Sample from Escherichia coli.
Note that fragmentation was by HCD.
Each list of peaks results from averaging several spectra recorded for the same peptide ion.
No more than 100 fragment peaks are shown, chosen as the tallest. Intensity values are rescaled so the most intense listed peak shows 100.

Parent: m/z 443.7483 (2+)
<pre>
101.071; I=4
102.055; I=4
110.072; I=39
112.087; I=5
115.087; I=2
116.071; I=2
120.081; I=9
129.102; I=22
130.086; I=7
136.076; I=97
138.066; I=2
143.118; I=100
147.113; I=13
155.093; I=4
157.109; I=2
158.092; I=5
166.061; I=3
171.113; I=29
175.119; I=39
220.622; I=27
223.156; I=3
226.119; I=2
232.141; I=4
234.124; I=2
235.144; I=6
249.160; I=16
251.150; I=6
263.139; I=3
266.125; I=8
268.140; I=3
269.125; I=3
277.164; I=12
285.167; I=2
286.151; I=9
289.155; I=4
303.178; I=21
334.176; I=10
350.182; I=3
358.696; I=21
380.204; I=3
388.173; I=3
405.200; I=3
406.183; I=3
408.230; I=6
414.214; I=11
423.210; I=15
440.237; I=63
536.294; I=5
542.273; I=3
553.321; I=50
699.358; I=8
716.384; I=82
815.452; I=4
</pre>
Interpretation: AVYLHQR
Certainty: confident, 99%
Modified residues: none; Calculated monoisotopic mass: 885.4821 Da; Species: Escherichia coli; Order not shown by the fragments: none
Peak assignments:
- a2, 143.118
- imm Y, 136.076
- y5, 716.384
- y3, 440.237
- y4, 553.321
- imm H, 110.072
- y1, 175.119
- b2, 171.113
- y2, 303.178
- y5^2, 358.696
- y3-NH3, 423.210
- y4^2, 277.164
- internal YLH, 414.214
- b3, 334.176
- y2-NH3, 286.151
- y5-NH3, 699.358
- internal HQ, 266.125
- internal VY-CO, 235.144
- internal LH, 251.150
- y6^2, 408.230
- y1-NH3, 158.092
- y4-NH3, 536.294
- imm R-NH3, 112.087
- imm Q, 101.071
- y6, 815.452
- y5-NH3^2, 350.182
- internal VY, 263.139
- internal LH-CO, 223.156
- internal YLHQ, 542.273
- y1-H2O, 157.109
- y2-H2O, 285.167